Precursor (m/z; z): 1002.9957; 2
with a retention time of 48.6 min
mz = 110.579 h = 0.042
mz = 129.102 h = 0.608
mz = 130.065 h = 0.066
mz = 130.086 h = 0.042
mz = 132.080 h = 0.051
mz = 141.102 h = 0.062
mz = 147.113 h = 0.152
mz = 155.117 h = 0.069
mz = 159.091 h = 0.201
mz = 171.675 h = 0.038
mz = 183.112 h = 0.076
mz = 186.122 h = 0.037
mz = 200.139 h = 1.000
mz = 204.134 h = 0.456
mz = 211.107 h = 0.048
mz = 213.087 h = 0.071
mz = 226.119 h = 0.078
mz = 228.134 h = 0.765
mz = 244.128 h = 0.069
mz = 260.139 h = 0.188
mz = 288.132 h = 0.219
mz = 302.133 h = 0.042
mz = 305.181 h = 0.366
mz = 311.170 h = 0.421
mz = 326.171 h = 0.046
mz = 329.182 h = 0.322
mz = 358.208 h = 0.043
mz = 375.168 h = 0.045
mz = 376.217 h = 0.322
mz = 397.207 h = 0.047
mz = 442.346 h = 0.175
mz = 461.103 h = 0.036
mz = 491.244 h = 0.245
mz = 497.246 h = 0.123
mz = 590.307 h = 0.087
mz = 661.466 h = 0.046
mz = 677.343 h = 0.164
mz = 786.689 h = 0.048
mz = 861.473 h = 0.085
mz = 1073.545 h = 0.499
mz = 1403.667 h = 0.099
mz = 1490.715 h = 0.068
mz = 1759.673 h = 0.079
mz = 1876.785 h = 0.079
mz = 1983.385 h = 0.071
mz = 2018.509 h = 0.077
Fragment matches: y1-H2O at 129.102, y1-NH3 at 130.086, y1 at 147.113, immonium W at 159.091, y2-H2O at 186.122, a2 at 200.139, y2 at 204.134, b2-NH3 at 211.107, int. PD at 213.087, b2 at 228.134, int. DK at 244.128, int. TW-CO at 260.139, int. TW at 288.132, int. SVD at 302.133, y3 at 305.181, b3-H2O at 311.170, int. PDI at 326.171, b3 at 329.182, y4-H2O at 358.208, int. TWS at 375.168, y4 at 376.217, int. PDIA at 397.207, y5 at 491.244, b4-H2O at 497.246, y6 at 590.307, y7 at 677.343, y9 at 861.473, y11 at 1073.545, y15 at 1490.715
Ranked matches:
1) NITWSSDKPDIASVDATGK | 99%
Mods: none
Elemental formula: C86H137N23O32
Theoretical neutral mass: 2003.9800 Da
Precursor error: -1.6 ppm
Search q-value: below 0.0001
From protein: BIG2 domain-containing protein (HMPREF9195_01118, A0AA87TEW6)
Precursor neutral mass: 2003.977 Da

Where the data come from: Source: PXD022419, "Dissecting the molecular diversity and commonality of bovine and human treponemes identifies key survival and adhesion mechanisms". The sample: material: cell pellet. The protease used was trypsin. Data were collected on Q Exactive.